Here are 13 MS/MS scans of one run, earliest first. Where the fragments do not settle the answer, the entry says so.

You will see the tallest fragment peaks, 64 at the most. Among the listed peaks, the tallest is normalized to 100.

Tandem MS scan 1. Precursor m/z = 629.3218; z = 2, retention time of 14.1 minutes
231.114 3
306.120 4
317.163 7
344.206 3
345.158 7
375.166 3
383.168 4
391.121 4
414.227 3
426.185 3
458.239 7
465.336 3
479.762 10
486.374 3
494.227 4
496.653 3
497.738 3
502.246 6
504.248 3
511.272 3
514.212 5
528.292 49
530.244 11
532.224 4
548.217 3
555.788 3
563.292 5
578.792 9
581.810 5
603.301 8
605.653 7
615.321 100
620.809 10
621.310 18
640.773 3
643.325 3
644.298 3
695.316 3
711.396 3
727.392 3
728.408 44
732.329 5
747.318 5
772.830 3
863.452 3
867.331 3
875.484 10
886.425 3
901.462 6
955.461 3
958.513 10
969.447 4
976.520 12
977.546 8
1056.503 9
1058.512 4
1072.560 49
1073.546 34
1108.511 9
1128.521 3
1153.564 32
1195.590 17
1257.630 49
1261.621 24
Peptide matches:
#1 NANT(-h2o)FISPQQR: 0.90
Peak assignments:
mz,ion
615.321,y5
528.292,y4
1072.560,y9
728.408,y6
530.244,b5
958.513,y8
479.762,y8 2+
620.809,precursor-NH3 2+
875.484,y7
345.158,internal-NT(-h2o)F
458.239,internal-NT(-h2o)FI
502.246,a5
563.292,y10-H2O 2+
383.168,b4
511.272,y4-NH3
711.396,y6-NH3
955.461,b9
643.325,b6
231.114,internal-T(-h2o)F

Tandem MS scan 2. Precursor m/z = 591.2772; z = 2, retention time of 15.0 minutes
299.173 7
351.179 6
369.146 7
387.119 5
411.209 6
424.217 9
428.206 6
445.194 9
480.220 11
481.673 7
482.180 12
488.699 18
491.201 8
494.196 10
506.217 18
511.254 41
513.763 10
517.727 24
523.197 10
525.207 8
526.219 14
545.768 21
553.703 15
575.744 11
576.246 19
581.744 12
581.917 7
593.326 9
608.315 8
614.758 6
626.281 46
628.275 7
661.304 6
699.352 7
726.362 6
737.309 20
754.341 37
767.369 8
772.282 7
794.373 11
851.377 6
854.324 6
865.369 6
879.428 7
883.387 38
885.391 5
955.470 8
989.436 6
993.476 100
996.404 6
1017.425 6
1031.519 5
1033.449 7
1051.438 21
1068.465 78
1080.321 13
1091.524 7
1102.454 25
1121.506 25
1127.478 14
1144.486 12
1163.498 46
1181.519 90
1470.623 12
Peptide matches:
#1 LGQEQDSYGGK: 0.99
Peak assignments:
mz,ion
1068.465,y10
626.281,y6
511.254,y5
883.387,y8
754.341,y7
1051.438,y10-NH3
737.309,y7-NH3
526.219,y10-NH3 2+
424.217,y4
299.173,b3
1017.425,b10-H2O
865.369,y8-H2O

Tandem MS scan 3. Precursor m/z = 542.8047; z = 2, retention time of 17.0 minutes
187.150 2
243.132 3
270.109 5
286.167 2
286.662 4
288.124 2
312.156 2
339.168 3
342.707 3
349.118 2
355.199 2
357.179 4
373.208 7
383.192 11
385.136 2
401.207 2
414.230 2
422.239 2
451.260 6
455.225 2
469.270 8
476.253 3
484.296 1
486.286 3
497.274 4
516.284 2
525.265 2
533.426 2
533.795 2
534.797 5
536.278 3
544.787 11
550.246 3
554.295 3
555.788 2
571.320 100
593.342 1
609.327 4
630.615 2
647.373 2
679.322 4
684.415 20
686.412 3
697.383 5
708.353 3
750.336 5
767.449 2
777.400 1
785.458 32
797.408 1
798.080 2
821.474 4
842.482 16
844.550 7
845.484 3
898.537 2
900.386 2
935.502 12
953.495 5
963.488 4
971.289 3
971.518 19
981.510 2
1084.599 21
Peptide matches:
#1 LQ(deam)GTLPVEAR: 0.99
Peak assignments:
mz,ion
571.320,y5
785.458,y7
684.415,y6
971.518,y9
842.482,y8
383.192,b4-H2O
373.208,a4
953.495,y9-H2O
270.109,internal-Q(deam)GT-H2O
497.274,b5-NH3
243.132,b2
342.707,y6 2+
554.295,y5-NH3
401.207,b4
286.167,y5 2+
533.795,precursor-H2O 2+
767.449,y7-H2O
288.124,internal-Q(deam)GT
593.342,b6-H2O

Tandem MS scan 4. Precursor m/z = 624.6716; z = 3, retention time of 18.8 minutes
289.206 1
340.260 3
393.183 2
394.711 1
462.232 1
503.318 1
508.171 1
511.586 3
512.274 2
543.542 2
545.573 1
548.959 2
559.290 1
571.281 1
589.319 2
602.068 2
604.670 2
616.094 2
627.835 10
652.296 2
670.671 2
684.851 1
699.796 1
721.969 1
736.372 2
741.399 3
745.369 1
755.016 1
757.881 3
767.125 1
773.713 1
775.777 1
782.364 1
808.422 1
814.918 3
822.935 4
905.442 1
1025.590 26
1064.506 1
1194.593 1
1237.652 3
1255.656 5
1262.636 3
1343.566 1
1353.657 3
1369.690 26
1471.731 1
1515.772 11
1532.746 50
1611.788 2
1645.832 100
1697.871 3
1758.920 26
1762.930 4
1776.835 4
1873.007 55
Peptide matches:
#1 LLIYDNN(deam)KRPSGIPDR: 0.85
#2 LLIYDN(deam)NKRPSGIPDR: 0.15
Peak assignments for the first candidate:
mz,ion
1645.832,y14
1532.746,y13
1369.690,y12
1025.590,y9
1758.920,y15
627.835,y11 2+
1237.652,y11-NH3
511.586,y13 3+
741.399,y7
1697.871,b15
757.881,y13-H2O 2+
814.918,y14-NH3 2+
340.260,b3
503.318,b4
508.171,internal-YDNN(deam)

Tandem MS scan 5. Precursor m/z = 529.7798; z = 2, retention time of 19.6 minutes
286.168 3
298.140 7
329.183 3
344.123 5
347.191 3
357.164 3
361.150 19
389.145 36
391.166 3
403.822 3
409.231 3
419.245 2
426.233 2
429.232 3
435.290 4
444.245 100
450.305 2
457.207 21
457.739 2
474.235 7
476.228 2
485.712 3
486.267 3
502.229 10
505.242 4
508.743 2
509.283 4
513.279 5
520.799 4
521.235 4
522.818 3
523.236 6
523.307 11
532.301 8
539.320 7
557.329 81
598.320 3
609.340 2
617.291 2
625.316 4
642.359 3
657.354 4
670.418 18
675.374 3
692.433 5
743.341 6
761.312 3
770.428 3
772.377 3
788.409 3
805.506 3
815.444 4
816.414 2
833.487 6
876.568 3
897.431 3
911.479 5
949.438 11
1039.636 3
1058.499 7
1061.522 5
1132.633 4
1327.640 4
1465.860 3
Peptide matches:
#1 (pyro)-ENYLLPEAK: 0.75
#2 none of these: 0.25
Peak assignments:
mz,ion
444.245,y4
557.329,y5
389.145,b3
361.150,a3
670.418,y6
502.229,b4
298.140,internal-PEA
474.235,a4
539.320,y5-H2O
329.183,y3-H2O
347.191,y3
426.233,y4-H2O

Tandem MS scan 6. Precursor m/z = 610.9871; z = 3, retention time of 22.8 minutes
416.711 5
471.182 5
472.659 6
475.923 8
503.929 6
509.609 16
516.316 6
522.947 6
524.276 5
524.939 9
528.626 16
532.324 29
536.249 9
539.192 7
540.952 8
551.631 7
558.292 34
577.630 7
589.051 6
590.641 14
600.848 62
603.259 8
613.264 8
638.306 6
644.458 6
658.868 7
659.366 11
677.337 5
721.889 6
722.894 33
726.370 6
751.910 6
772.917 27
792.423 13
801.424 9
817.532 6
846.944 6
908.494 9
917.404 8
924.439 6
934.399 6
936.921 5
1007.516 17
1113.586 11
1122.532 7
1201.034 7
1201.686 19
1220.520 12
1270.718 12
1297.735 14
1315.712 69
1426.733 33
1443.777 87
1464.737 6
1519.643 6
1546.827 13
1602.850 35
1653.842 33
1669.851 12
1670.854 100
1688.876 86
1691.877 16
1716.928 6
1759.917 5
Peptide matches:
#1 AASGTQN(deam)NVLRGEPFIR: 0.90
Peak assignments:
mz,ion
1670.854,y15-H2O
1443.777,y12
1688.876,y15
1315.712,y11
600.848,y10 2+
1426.733,y12-NH3
532.324,y4
772.917,y13 2+
792.423,y14-H2O 2+
801.424,y14 2+
613.264,b7-H2O
1759.917,y16

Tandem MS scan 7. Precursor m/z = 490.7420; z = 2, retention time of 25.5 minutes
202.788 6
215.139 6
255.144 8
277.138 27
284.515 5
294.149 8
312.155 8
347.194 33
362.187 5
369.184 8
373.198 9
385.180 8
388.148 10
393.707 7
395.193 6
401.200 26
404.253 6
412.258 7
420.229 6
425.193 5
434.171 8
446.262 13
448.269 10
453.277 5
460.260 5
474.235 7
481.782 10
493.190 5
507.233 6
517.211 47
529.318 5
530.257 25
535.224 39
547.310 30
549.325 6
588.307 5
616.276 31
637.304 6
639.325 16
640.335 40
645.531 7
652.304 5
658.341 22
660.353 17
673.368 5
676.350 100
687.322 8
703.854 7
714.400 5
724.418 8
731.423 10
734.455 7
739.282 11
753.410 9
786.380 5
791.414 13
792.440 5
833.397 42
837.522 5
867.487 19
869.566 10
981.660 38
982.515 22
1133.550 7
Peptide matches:
#1 (+26)-FMETVAEK: 0.90
Peak assignments:
mz,ion
676.350,y6
517.211,b4-H2O
535.224,b4
347.194,y3
616.276,b5-H2O
547.310,y5
277.138,a2
658.341,y6-H2O
446.262,y4
434.171,b3
687.322,b6-H2O
395.193,y7-H2O 2+

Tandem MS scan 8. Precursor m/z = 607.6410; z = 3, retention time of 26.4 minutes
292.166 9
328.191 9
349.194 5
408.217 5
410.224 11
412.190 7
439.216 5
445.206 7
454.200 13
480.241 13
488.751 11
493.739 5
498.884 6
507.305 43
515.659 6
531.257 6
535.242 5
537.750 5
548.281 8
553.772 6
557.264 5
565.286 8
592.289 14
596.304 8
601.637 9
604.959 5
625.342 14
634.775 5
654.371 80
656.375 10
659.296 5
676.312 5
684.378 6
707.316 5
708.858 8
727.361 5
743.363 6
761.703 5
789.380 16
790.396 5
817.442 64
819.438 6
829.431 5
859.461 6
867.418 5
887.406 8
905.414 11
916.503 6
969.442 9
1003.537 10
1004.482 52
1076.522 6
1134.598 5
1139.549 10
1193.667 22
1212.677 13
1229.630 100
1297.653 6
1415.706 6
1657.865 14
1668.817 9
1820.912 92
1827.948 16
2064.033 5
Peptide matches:
#1 YKNWPESVYFFK(cam)R: 0.70
#2 none of these: 0.30
Peak assignments:
mz,ion
1229.630,y9
1820.912,precursor
654.371,y4
817.442,y5
1004.482,b8
507.305,y3
592.289,b4
1657.865,y12
905.414,b7
1003.537,y7
292.166,b2
601.637,precursor-H2O 3+
887.406,b7-H2O
916.503,y6
1415.706,y10
493.739,b8-H2O 2+
829.431,y12 2+

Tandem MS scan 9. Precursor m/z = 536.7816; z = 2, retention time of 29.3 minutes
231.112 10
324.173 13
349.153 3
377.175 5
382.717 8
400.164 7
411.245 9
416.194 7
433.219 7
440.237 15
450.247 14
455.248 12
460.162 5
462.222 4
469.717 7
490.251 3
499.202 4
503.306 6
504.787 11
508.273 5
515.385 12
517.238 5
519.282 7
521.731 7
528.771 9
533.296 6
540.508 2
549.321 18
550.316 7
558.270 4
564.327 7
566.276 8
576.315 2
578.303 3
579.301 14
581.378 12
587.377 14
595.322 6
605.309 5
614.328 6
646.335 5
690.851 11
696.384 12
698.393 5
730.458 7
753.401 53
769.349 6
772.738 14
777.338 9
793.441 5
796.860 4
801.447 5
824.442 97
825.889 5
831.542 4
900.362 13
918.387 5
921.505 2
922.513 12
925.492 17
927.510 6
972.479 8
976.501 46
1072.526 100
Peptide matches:
#1 FTAGFVQFR: 0.99
Peak assignments:
mz,ion
824.442,y7
753.401,y6
549.321,y4
925.492,y8
450.247,y3
696.384,y5
231.112,b2-H2O
433.219,y3-NH3
605.309,b6-H2O

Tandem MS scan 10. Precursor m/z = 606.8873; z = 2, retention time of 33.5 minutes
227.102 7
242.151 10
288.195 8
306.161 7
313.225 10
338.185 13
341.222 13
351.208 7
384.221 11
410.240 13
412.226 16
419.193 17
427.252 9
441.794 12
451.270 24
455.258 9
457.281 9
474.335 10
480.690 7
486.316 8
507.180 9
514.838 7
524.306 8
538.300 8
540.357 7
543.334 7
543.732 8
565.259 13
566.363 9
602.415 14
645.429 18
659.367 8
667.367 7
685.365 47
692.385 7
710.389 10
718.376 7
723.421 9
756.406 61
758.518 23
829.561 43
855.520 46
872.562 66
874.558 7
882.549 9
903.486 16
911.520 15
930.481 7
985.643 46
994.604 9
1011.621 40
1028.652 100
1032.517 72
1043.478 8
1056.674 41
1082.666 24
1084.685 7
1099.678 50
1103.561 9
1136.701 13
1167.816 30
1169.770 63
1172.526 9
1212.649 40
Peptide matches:
#1 IAGVNIK(carb)TLLK: 0.85
#2 none of these: 0.15
Peak assignments:
mz,ion
1028.652,y9
872.562,y7
1099.678,y10
855.520,y7-NH3
1011.621,y9-NH3
1082.666,y10-NH3
758.518,y6
645.429,y5
341.222,b4
242.151,b3
474.335,y4
313.225,a4
455.258,b5
486.316,y8 2+
514.838,y9 2+

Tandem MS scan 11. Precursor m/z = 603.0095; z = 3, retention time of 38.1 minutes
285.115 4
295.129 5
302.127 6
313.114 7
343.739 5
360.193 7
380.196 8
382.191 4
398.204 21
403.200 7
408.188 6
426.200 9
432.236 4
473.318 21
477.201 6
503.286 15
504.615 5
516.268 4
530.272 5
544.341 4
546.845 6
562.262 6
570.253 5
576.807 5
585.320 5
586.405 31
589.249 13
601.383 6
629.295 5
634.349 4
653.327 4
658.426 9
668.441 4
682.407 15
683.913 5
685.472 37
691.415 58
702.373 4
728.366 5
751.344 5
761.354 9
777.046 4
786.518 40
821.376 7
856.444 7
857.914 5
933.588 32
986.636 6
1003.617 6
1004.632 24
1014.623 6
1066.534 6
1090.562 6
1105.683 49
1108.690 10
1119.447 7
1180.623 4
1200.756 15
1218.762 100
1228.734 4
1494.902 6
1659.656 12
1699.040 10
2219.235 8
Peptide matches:
#1 (pyro)-ENSLYLTAFTVIGIRK: 0.70
#2 none of these: 0.30
Peak assignments:
mz,ion
1218.762,y11
691.415,y12 2+
1105.683,y10
786.518,y7
685.472,y6
933.588,y8
586.405,y5
1004.632,y9
473.318,y4
398.204,a4
1200.756,y11-H2O
682.407,y12-H2O 2+
426.200,b4
313.114,b3
408.188,b4-H2O
1494.902,y13
285.115,a3
544.341,y10-H2O 2+
668.441,y6-NH3

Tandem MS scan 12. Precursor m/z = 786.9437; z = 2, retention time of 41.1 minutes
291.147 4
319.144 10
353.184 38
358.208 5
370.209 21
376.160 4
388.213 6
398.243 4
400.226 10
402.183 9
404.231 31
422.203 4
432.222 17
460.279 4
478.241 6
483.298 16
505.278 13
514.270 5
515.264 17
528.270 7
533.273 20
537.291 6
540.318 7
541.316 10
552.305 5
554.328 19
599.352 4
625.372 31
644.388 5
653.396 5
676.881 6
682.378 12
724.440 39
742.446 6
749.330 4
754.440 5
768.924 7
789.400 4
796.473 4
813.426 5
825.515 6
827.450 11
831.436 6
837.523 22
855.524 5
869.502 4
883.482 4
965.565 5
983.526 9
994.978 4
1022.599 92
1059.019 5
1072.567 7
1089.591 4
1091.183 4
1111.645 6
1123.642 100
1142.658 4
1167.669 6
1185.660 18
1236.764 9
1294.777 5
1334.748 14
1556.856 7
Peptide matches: unidentified

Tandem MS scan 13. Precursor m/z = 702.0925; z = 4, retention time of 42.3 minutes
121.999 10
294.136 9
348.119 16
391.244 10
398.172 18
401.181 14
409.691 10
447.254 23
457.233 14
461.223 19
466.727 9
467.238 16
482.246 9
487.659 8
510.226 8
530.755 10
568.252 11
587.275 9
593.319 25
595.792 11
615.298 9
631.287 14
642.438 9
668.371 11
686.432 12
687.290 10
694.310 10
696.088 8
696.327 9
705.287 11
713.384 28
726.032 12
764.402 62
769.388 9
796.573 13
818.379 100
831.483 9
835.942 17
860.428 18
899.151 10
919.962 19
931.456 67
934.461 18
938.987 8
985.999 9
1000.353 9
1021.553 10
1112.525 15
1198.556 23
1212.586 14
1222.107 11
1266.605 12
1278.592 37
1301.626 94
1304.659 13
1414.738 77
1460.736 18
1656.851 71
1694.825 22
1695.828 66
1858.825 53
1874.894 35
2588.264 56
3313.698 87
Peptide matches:
#1 SMGGKEDLIW(diox)ELLNQAQEHFGKDK: 0.40
#2 none of these: 0.60
Peak assignments:
mz,ion
818.379,b8
1301.626,y11
1656.851,y14
931.456,b9
764.402,y13 2+
1278.592,b11
1874.894,y15
713.384,y6-H2O
447.254,y4
461.223,b5
860.428,y7
348.119,internal-W(diox)E
457.233,b9-H2O 2+
401.181,b8-NH3 2+
705.287,b7
687.290,b7-H2O
409.691,b8 2+
696.327,b12 2+
985.999,y16-NH3 2+

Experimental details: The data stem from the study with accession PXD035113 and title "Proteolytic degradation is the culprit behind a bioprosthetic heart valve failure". The specimen is from Homo sapiens. The study asks which factors drive structural valve deterioration of bioprosthetic heart valves fixed with ethylene glycol diglycidyl ether (EGDE) instead of glutaraldehyde. Proteomes of EGDE-treated bioprosthetic valves explanted because of structural valve deterioration were compared with native aortic valves excised for calcific aortic valve disease. The proteins underwent trypsin digestion. Instrument of acquisition: maXis.